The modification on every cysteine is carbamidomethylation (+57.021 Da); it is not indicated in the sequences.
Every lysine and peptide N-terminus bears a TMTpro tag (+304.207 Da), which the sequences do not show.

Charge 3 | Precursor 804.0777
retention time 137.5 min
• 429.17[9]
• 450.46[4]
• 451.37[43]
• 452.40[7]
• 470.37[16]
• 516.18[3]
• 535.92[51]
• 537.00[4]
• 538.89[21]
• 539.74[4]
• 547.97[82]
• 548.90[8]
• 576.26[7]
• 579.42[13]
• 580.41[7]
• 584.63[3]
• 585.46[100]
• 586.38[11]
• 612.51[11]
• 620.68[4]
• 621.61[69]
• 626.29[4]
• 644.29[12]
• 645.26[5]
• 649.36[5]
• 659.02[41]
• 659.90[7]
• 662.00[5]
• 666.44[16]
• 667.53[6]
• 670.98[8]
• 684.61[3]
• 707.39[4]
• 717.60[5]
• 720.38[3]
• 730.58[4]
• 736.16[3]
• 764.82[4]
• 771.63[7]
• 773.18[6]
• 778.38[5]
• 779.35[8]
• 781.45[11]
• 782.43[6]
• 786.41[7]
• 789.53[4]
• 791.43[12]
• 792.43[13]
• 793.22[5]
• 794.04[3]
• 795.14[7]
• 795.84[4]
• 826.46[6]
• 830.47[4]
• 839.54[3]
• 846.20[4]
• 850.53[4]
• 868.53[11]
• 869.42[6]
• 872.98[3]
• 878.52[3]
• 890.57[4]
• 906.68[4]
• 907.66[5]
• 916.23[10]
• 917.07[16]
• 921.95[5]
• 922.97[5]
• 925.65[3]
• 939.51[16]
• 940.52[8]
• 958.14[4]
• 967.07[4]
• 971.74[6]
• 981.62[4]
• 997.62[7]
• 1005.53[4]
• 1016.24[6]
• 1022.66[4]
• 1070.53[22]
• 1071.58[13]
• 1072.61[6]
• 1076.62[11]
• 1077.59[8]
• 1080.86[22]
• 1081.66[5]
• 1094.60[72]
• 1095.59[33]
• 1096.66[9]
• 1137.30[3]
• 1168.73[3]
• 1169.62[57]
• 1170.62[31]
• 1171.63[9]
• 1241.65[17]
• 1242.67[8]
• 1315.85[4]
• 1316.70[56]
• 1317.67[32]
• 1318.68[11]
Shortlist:
- QDYDLMVFPESDSQK 99%
Chemical formula: C94[13C]14H166N20[15N]4O35S
Monoisotopic mass: 2409.2019 Da
Intensity explained: 70%
Bond coverage: 11 of 14
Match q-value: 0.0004
Source protein: Phosphatidylinositol 4-phosphate 3-kinase C2 domain-containing subunit alpha (PIK3C2A, O00443)
Location: 71-85
Observed mass: 2409.211 Da
Order not shown by the fragments: Q1-D4
Fragment assignments:
- 451.37: y1+
- 579.42: y2+
- 666.44: y3+
- 781.45: y4+
- 868.53: y5+
- 997.62: y6+
- 1094.60: y7+
- 547.97: y7++
- 1241.65: y8+
- 621.61: y8++
- 670.98: y9++
- 826.46: b4+
- 939.51: b5+
- 470.37: b5++
- 1070.53: b6+
- 535.92: b6++
- 1169.62: b7+
- 585.46: b7++
- 1316.70: b8+
- 659.02: b8++
- 707.39: b9++
- 872.98: b12++
- 1076.62: y7-H2O+
- 538.89: y7-H2O++
- 612.51: y8-H2O++
- 452.40: y1+ isotope
- 667.53: y3+ isotope
- 782.43: y4+ isotope
- 869.42: y5+ isotope
- 940.52: b5+ isotope
- 1071.58: b6+ isotope
- 1095.59: y7+ isotope
- 1170.62: b7+ isotope
- 1242.67: y8+ isotope
- 1317.67: b8+ isotope

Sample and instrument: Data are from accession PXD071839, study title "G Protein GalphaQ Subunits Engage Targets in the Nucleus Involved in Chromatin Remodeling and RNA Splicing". Biological source: Homo sapiens. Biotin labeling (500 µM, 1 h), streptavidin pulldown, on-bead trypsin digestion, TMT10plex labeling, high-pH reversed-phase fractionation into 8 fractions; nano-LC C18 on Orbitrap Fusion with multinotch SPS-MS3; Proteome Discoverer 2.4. The sample: strain: HEK293A; material: cells; extract: streptavidin pulldown of biotinylated proteins; multiplexed conditions: Galphaq(Q209L)-TurboID, Galphaq(wild type)-TurboID, TurboID-CaaX control. The peptides come from proteins digested with trypsin. Note that the data were acquired on Orbitrap Fusion with CID fragmentation. Fragment m/z values are accurate only to about 0.5.